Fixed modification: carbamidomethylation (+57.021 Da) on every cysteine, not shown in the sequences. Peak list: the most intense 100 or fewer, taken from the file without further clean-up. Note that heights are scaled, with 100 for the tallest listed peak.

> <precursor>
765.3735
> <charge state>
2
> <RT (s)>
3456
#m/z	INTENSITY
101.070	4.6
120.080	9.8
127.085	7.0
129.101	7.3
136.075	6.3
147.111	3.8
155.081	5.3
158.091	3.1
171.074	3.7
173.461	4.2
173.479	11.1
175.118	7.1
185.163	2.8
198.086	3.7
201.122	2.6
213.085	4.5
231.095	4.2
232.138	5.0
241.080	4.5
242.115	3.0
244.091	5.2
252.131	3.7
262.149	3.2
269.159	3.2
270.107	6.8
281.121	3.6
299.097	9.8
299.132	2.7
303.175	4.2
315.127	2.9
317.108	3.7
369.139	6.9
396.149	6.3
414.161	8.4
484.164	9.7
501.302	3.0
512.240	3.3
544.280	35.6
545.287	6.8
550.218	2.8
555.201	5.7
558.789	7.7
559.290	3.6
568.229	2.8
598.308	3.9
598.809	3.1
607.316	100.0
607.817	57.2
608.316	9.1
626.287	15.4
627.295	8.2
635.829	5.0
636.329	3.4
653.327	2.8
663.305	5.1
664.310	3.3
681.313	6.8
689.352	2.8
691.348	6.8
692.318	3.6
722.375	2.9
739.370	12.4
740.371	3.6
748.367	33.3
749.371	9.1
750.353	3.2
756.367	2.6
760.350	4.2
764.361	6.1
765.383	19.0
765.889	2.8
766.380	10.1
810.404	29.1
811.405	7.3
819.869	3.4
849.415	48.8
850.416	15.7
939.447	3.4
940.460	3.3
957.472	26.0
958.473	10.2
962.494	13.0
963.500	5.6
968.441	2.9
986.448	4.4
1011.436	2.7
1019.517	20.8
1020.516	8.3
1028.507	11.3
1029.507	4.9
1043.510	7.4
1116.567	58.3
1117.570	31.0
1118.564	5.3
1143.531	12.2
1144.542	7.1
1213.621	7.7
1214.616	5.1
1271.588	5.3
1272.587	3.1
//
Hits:
1. GDSGPPGLTGFP[Oxidation]GAAGR (confidence 90%)
Chemical formula: C65H100N20O23
Calculated mass: 1528.7270 Da
Precursor error: +3.5 ppm
Intensity explained: 63%
Bond coverage: 12 of 16
Measured neutral mass: 1528.732 Da
Peak annotations: 175.118 (y1+); 232.138 (y2+); 303.175 (y3+); 544.280 (y6+); 691.348 (y7+); 748.367 (y8+); 849.415 (y9+); 962.494 (y10+); 1019.517 (y11+); 1116.567 (y12+); 558.789 (y12++); 1213.621 (y13+); 607.316 (y13++); 635.829 (y14++); 317.108 (b4+); 414.161 (b5+); 568.229 (b7+); 681.313 (b8+); 986.448 (b11+); 158.091 (y1-NH3+); 598.308 (y13-H2O++); 299.097 (b4-H2O+); 396.149 (b5-H2O+); 550.218 (b7-H2O+); 663.305 (b8-H2O+); 968.441 (b11-H2O+); 756.367 (precursor-H2O++); 127.085 (GP-CO internal); 155.081 (GP internal); 171.074 (P[Oxidation]G internal); 252.131 (GPP internal); 120.080 (imm(F)); 545.287 (y6+ isotope); 559.290 (y12++ isotope); 598.809 (y13-H2O++ isotope); 607.817 (y13++ isotope); 608.316 (y13++ 2nd isotope); 636.329 (y14++ isotope); 664.310 (b8-H2O+ isotope); 749.371 (y8+ isotope); 850.416 (y9+ isotope); 963.500 (y10+ isotope); 1020.516 (y11+ isotope); 1117.570 (y12+ isotope); 1118.564 (y12+ 2nd isotope); 1214.616 (y13+ isotope)

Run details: Sampled organism(s): Labeo rohita. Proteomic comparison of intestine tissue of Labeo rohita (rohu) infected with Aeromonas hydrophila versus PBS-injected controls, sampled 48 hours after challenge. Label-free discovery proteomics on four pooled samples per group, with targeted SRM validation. SDS lysis, FASP trypsin digestion, C18 tip cleanup; 1 ug peptides on Easy-nLC 1200 with Orbitrap Fusion, 120 min gradient, DDA, label-free quantification. Recorded for this sample: material: intestine tissue; treatment: vehicle (PBS injection); time: 48 hours post infection. Proteins were cut into peptides with trypsin. Mass spectrometer: Orbitrap Fusion. Fragmentation method: HCD.